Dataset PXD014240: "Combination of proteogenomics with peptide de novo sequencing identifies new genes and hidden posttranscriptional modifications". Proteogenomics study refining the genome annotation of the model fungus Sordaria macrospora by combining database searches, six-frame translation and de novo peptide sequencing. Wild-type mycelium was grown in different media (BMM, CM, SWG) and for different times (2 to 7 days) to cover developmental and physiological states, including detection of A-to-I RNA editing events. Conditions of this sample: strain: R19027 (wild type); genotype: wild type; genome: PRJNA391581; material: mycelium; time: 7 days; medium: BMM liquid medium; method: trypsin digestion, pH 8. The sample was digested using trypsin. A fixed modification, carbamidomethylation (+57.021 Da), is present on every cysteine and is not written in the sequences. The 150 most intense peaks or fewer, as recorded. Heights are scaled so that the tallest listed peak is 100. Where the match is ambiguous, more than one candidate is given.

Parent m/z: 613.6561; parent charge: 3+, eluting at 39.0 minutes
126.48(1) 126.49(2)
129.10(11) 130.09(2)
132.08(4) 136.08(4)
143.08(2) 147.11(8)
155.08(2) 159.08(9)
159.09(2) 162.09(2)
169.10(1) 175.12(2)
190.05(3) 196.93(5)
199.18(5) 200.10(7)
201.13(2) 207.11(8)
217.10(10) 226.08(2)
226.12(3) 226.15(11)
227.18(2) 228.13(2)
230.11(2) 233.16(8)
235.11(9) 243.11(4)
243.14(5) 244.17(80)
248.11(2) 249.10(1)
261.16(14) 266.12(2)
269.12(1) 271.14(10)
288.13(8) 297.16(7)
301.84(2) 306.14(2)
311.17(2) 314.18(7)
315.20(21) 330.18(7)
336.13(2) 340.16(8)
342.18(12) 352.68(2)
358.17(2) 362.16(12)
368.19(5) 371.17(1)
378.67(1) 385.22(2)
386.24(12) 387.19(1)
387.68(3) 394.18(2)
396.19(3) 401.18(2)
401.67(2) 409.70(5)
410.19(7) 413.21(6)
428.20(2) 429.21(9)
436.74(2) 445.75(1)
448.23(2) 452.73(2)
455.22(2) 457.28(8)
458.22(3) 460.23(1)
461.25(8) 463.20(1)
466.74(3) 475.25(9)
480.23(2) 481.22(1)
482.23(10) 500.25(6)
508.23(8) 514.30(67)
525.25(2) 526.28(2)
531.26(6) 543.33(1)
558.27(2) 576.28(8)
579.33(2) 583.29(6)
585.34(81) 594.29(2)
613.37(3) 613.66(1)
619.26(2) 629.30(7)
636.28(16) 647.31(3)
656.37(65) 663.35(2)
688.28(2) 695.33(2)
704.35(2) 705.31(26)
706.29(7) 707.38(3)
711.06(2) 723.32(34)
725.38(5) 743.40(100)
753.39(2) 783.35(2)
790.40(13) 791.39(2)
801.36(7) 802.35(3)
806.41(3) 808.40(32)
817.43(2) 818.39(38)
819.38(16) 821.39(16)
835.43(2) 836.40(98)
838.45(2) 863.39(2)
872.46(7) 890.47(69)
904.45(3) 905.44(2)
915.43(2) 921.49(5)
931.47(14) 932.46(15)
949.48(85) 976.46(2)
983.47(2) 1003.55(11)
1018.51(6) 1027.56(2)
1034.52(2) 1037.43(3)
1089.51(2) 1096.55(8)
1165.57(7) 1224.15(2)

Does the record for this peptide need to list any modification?
No reportable modification.

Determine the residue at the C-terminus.
The residue is lysine (K).

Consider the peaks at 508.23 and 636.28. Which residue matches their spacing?
The gap comes to 128.05. The residue that fits is glutamine (Q), residue mass 128.06.

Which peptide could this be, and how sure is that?
- NQQHQSLLFSAAGAAAPK - very strong

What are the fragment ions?
129.10 [y1-H2O+], 130.09 [y1-NH3+], 143.08 [int AA], 147.11 [y1+], 159.08 [int SA], 169.10 [int AP], 199.18 [int LL-CO], 200.10 [int AAG], 201.13 [int SL], 207.11 [int FS-CO], 217.10 [int FS-H2O], 226.08 [b2-NH3+], 226.15 [y2-H2O+], 227.18 [int LL], 230.11 [int SAA], 233.16 [int LF-CO], 235.11 [int FS], 243.11 [b2+], 244.17 [y2+], 261.16 [int LF], 266.12 [int QH], 271.14 [int AAGA], 288.13 [int FSA-H2O], 306.14 [int FSA], 311.17 [int AAAP], 315.20 [y3+], 362.16 [b6++], 371.17 [b3+], 386.24 [y4+], 394.18 [int QQH], 409.70 [b7-H2O++], 410.19 [b7-NH3++], 436.74 [y10-H2O++], 445.75 [y10++], 457.28 [y5+], 466.74 [b8-NH3++], 475.25 [b8++], 481.22 [int QHQS], 508.23 [b4+], 514.30 [y6+], 583.29 [b10-H2O++], 585.34 [y7+], 619.26 [b5-NH3+], 636.28 [b5+], 656.37 [y8+], 695.33 [a6+], 705.31 [b6-H2O+], 706.29 [b6-NH3+], 723.32 [b6+], 743.40 [y9+], 808.40 [a7+], 818.39 [b7-H2O+], 819.38 [b7-NH3+], 836.40 [b7+], 872.46 [y10-H2O+], 890.47 [y10+], 921.49 [a8+], 931.47 [b8-H2O+], 932.46 [b8-NH3+], 949.48 [b8+], 1003.55 [y11+], 1096.55 [b9+], 1165.57 [b10-H2O+]

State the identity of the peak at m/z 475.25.
Assignment for m/z 475.25: b8++, i.e. the first 8 residues (NQQHQSLL), charge 2+.

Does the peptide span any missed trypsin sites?
No missed cleavages.

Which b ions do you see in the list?
b2, b3, b4, b5, b6, b7, b8 and b9.

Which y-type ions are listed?
y1, y2, y3, y4, y5, y6, y7, y8, y9, y10 and y11.